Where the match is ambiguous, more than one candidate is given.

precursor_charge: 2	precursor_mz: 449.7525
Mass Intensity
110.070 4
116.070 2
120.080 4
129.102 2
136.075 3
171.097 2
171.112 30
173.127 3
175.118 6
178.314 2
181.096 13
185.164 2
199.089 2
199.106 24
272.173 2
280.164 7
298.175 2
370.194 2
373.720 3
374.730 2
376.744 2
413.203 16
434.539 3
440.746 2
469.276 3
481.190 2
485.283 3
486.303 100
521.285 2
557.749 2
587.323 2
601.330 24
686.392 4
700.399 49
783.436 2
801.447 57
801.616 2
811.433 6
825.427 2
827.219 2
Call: PTVDPLTR
How sure: 99%
Molecular formula: C39H67N11O13 | Matched intensity: 84% | Cleavages seen: 5 of 7 | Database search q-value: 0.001 | Measured neutral mass: 897.490 Da | Cleavage: one end was not made by the enzyme | Residues the ladder does not order: P5-T7
Peak assignments: a(2) at 171.112; y(1) at 175.118; b(2)-18 at 181.096; b(2) at 199.106; b(3)-18 at 280.164; b(3) at 298.175; b(4) at 413.203; precursor-18(2+) at 440.746; y(4)-17 at 469.276; y(4) at 486.303; y(5) at 601.330; y(6) at 700.399; y(7)-18 at 783.436; y(7) at 801.447

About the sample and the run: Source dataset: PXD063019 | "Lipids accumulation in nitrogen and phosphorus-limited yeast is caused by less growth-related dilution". Species listed for the study: Yarrowia lipolytica and Rhodotorula toruloides. Sample conditions: strain: IFO0880; material: cells; method: label-free data-dependent acquisition, Orbitrap Fusion Lumos. The digesting enzyme was trypsin. These are HCD spectra.